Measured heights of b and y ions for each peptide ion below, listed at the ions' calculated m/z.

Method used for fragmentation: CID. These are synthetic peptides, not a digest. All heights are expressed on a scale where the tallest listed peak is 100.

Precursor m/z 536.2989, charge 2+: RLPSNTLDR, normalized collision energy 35
175.119	42	y1
252.642	1	y4++
270.192	10	b2
290.146	2	y2
309.664	1	y5++
335.188	2	b6++
353.180	1	y6++
367.245	1	b3
391.730	1	b7++
401.706	8	y7++
403.230	2	y3
449.243	1	b8++
454.277	3	b4
458.248	4	y8++
504.278	5	y4
568.320	8	b5
618.321	4	y5
669.368	12	b6
705.353	4	y6
782.452	15	b7
802.405	50	y7
897.479	100	b8
915.489	27	y8

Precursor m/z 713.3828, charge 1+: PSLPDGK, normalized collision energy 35
204.134	6	y2
298.176	5	b3
319.161	3	y3
395.229	2	b4
416.214	100	y4
510.256	43	b5
529.298	21	y5
567.277	5	b6
616.330	7	y6

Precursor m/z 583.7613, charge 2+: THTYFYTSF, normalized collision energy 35
166.086	10	y1
239.114	3	b2
253.118	67	y2
340.162	2	b3
354.166	34	y3
407.182	2	b6++
457.706	10	b7++
501.222	25	b8++
503.225	9	b4
517.229	36	y4
533.237	1	y8++
650.293	41	b5
664.298	9	y5
813.357	70	b6
827.361	1	y6
914.404	100	b7
928.409	2	y7
1001.436	89	b8
1065.468	1	y8